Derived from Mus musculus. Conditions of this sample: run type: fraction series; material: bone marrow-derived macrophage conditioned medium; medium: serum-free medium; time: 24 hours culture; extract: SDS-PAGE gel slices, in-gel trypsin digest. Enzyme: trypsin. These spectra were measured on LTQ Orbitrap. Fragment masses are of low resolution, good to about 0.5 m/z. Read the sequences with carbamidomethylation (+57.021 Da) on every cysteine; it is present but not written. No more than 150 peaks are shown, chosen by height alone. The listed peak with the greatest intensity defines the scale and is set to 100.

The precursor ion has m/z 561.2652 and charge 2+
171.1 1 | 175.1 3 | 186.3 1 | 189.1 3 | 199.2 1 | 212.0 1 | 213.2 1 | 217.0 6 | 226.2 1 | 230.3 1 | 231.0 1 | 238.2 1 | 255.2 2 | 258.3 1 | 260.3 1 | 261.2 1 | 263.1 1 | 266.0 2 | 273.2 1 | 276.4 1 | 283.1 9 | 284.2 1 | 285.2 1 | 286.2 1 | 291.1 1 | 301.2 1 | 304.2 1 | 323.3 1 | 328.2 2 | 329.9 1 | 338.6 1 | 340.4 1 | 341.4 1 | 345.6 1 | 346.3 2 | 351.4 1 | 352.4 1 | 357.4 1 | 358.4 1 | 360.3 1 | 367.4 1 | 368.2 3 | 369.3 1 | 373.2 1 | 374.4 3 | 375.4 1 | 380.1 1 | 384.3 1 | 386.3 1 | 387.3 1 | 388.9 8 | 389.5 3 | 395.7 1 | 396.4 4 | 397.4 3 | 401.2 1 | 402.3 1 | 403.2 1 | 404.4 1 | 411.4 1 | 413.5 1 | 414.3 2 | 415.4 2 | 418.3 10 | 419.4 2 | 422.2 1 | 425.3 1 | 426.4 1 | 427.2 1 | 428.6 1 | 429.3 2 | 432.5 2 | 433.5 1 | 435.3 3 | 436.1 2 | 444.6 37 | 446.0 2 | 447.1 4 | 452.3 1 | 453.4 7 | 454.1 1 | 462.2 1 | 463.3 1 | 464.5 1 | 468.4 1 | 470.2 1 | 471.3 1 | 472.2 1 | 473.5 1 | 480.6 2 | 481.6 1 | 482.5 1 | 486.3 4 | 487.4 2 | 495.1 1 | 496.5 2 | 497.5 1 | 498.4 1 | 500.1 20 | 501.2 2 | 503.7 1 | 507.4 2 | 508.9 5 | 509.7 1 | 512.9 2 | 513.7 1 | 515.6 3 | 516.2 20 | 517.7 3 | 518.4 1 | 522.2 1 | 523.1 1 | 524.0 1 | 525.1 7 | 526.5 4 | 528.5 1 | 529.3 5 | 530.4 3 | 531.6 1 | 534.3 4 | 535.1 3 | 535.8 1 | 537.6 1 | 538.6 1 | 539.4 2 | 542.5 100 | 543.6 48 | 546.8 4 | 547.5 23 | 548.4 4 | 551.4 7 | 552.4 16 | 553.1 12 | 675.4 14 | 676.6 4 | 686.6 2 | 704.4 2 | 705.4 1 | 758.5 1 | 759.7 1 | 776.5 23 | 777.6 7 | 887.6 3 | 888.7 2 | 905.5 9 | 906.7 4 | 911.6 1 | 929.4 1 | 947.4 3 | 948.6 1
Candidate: SEETKENER (secure, 99%)
Chemical formula: C43H72N14O21
Calculated monoisotopic mass: 1120.4996 Da
Precursor error: +14.4 ppm
Intensity explained: 34%
Cleavages seen: 6 of 8
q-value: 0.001
Protein: Complement C3 (C3, Q2UVX4)
Location: 1320-1328
Taxon: Bos taurus
Precursor neutral mass: 1120.516 Da
Order taken from the database: S1-E2, N7-E8
Peak labels:
ion	m/z
y1	175.1
y3	418.3
y4	547.5
y5	675.4
y6	776.5
y6(2+)	388.9
y7	905.5
y7(2+)	453.4
b2	217.0
b3	346.3
b4	447.1
b6	704.4
b8	947.4
y4-H2O	529.3
y7-H2O(2+)	444.6
a2	189.1
prec-H2O(2+)	552.4
y3 isotope	419.4
y4 isotope	548.4
y5 isotope	676.6
b6 isotope	705.4
y6 isotope	777.6
y7 isotope	906.7
b8 isotope	948.6